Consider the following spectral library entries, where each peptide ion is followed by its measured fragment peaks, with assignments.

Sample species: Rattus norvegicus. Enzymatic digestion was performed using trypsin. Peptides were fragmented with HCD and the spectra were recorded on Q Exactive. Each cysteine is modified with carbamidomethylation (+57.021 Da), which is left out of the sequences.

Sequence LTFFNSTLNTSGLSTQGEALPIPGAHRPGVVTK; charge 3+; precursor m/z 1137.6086
147.113 5 y1
153.981 4
175.120 9
181.750 4
183.150 8
187.145 13 a2
197.129 17 b2-H2O
208.516 4
212.640 7
215.140 21 b2
221.129 9 internal TF-CO
233.132 4
244.167 5
248.161 7 y2
249.124 8 internal TF
262.119 13 internal FN
267.150 22 internal FF-CO
295.144 14 internal FF
299.176 6
300.784 10
317.187 5
344.196 70 b3-H2O
355.186 5
362.208 19 b3
396.189 5 internal TFF
401.996 5
409.188 12 internal FFN
476.266 5
481.281 15
559.825 37 y11²⁺
573.304 7
574.347 6
600.371 22 y6
623.319 6 b5
664.893 14 y13²⁺
675.306 7
688.330 5
692.349 8 b6-H2O
710.348 6 b6
721.943 5
758.366 5
775.381 6
776.366 10
791.444 10
793.388 11 b7-H2O
811.389 7 b7
860.465 9
893.533 9 y8
964.553 6 y9
1021.574 6 y10
1093.095 11 y22²⁺
1118.645 94 y11
1120.641 13
1187.140 15 y24²⁺
1200.669 7
1235.660 8 y25-NH3²⁺
1244.166 17 y25²⁺
1245.647 7
1282.672 6
1300.700 12 y26²⁺
1328.776 100 y13
1351.238 8 y27²⁺
1351.717 20
1394.735 12 y28²⁺
1441.861 13 y14
1443.240 9 y29-NH3²⁺
1451.770 14 y29²⁺
1512.865 13
1525.804 10
1698.924 6
1699.920 8
Probability correct: 99%

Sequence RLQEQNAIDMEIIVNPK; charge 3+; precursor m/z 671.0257
147.113 12 y1
155.082 7
157.134 5 internal AI-CO
158.093 5 internal NA-CO
169.134 5
171.077 9
173.092 4
173.129 9
175.119 8
181.060 4
181.098 11
185.129 5 internal AI
185.166 13 internal IV-CO
186.088 4 internal NA
197.129 5
199.181 10 internal II-CO
201.088 4
201.124 11 internal ID-CO
211.146 4
213.159 12 internal IV
214.118 3 internal VN
215.140 6 internal EI-CO
217.137 4
219.079 15 internal DM-CO
226.082 4
226.120 8
226.155 6 y2-H2O
227.176 8 internal II
229.119 10 internal ID
233.096 4 internal ME-CO
240.098 4 internal QE-H2O
243.135 7 internal EI
244.165 63 y2
244.192 4
247.075 15 internal DM
258.109 5 internal QE
261.090 13 internal ME
270.192 11 b2
281.080 4
292.130 20
300.154 13 internal AID
300.782 5
300.817 6
313.185 4
327.205 5 internal IVN
337.115 4
341.181 16 y3-NH3
356.219 4 internal EII
358.208 46 y3
369.173 4
376.117 27 internal DME
385.201 17 b6²⁺
391.198 6
398.251 22 b3
420.720 27 b7²⁺
457.277 40 y4
489.199 24 internal IDME
494.235 6
527.291 17 b4
534.774 4 b9²⁺
544.324 6
570.360 41 y5
574.293 3
582.329 4
602.284 13
607.316 5
655.351 29 b5
667.396 4
683.443 46 y6
701.354 5
706.394 7
738.305 8
752.362 7 b6-NH3
761.409 5
769.395 56 b6
803.422 4
811.398 8
812.465 41
823.400 8 b7-NH3
840.432 100 b7
851.386 18
860.478 3
925.519 11 y8-H2O
936.482 5 b8-NH3
943.527 18 y8
953.520 25 b8
1007.516 19
1030.514 12
1040.541 3 y9-H2O
1051.517 7 b9-NH3
1058.553 52 y9
1068.543 52 b9
1076.504 5
1094.552 12
1130.577 4
1171.632 10 y10
1199.562 5
1207.620 7
1328.620 20 b11
1441.705 4 b12
Probability correct: 99%

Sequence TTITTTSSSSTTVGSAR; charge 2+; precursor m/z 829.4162
149.242 15
167.799 15
175.107 28 a2
185.093 56 b2-H2O
203.103 67 b2
213.243 29
215.140 44 internal TI
243.657 14
258.147 21 internal TVG
275.172 27
298.176 73 b3-H2O
300.800 29
316.188 15 b3
328.598 17
390.209 34 y4
417.234 17 b4
449.255 16
467.830 16
482.262 21
556.288 15
728.759 16
778.400 37 y8
813.439 18
865.441 49 y9
952.470 64 y10
1017.914 16
1039.491 100 y11
1040.509 38
1140.556 78 y12
1241.593 74 y13
1342.634 83 y14
1365.841 23
Probability correct: 99%

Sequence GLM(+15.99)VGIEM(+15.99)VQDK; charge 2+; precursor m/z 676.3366
143.118 39 a2
147.113 21 y1
148.043 4
155.118 14
158.093 5
167.093 5
171.113 40 b2
175.119 23
180.103 5
183.113 5
185.165 7
195.088 15
197.129 5
201.124 9
204.136 5
217.135 8
219.116 56 internal M(+15.99)V-CO
219.139 4
225.099 12
226.120 8
226.156 5
228.135 8 internal VQ
229.118 6
231.125 4
235.119 27
240.135 4
244.094 6 internal QD
244.131 5 y2-H2O
245.129 9
247.111 23 internal M(+15.99)V
254.150 26 b3-CH4SO
258.144 10
261.157 5
262.141 14 y2
276.154 6
277.088 4 internal EM(+15.99)
288.204 5
300.138 4 b3-H2O
300.784 7
300.820 6
304.129 5
304.163 7
318.148 100 b3
325.224 5
361.222 7
364.177 12
372.188 14 y3-H2O
373.172 7 y3-NH3
375.171 9 internal M(+15.99)VQ
376.157 10 internal EM(+15.99)V
389.221 9 a4
390.201 16 y3
410.239 8 b5-CH4SO
417.219 5 b4
423.225 10
474.232 7 b5
482.261 5
489.268 15 y4
502.238 8
530.241 6
536.314 8
546.256 6
572.303 10 y5-CH4SO
604.302 6
634.825 8
635.322 10
636.302 15 y5
644.333 4 p-CH4SO²⁺
659.331 5
666.827 5
667.318 5 p-H2O²⁺
701.343 19 y6-CH4SO
747.336 5 y6-H2O
751.370 7
765.347 34 y6
814.426 8 y7-CH4SO
866.398 12
871.452 46 y8-CH4SO
876.403 17
877.423 5
878.434 19 y7
879.427 4
935.449 90 y8
969.449 4
970.517 35 y9-CH4SO
975.464 8
977.442 5
1003.461 8
1005.457 5
1034.518 48 y9
1045.520 6
1052.527 10
1053.550 6
1066.498 7
1116.523 4
1117.542 11
1149.591 9
1158.607 9
1181.540 8 y10
1213.571 7
Probability correct: 99%